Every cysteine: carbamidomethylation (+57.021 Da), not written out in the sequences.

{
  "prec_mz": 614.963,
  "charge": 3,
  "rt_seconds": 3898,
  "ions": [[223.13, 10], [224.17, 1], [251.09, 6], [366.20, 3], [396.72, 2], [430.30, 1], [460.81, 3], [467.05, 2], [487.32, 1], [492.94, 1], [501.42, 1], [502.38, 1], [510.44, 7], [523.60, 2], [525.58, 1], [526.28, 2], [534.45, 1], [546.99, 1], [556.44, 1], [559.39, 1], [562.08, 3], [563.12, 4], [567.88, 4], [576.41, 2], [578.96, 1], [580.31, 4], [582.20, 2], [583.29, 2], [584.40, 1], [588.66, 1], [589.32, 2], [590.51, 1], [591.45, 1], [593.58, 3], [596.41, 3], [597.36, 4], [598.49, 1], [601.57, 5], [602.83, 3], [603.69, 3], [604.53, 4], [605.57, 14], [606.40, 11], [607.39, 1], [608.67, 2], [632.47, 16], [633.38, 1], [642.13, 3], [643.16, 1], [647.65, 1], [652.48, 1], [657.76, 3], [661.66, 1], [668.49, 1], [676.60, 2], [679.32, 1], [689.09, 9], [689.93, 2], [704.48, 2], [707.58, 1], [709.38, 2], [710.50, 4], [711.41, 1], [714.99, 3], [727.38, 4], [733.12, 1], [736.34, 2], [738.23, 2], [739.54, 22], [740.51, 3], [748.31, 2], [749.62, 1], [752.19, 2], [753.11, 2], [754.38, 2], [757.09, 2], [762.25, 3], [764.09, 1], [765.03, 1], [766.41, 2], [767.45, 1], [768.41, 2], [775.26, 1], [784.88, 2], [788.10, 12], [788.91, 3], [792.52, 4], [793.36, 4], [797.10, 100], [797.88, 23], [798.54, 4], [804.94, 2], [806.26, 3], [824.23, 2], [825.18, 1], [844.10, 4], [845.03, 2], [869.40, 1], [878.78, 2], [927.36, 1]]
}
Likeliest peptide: SYDTLEDVKPEQGYAK - 99%
Calculated mass: 1841.8683 Da
Intensity explained: 48%
Backbone bonds with an ion: 8 of 15
Taxon: Magallana gigas
Residues whose order the peaks leave open: S1-Y2, P10-K16
Annotated peaks: 792.52 y7+ | 460.81 y8++ +K | 510.44 y9++ +V | 567.88 y10++ +D | 632.47 y11++ +E | 689.09 y12++ +L | 739.54 y13++ +T | 797.10 y14++ +D | 251.09 b2+ +SY | 366.20 b3+ +D | 580.31 b5+ +TL | 788.10 y14-H2O++ | 223.13 a2+

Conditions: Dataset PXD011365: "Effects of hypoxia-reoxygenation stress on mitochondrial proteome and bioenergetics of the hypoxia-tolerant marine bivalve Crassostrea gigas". Species of origin: Magallana gigas. Sample details: material: gill mitochondria; extract: phosphoprotein-enriched mitochondrial proteins. enzyme=trypsin. The peptide ions were fragmented by CID. Low-resolution MS/MS; allow 0.5 m/z on fragment masses.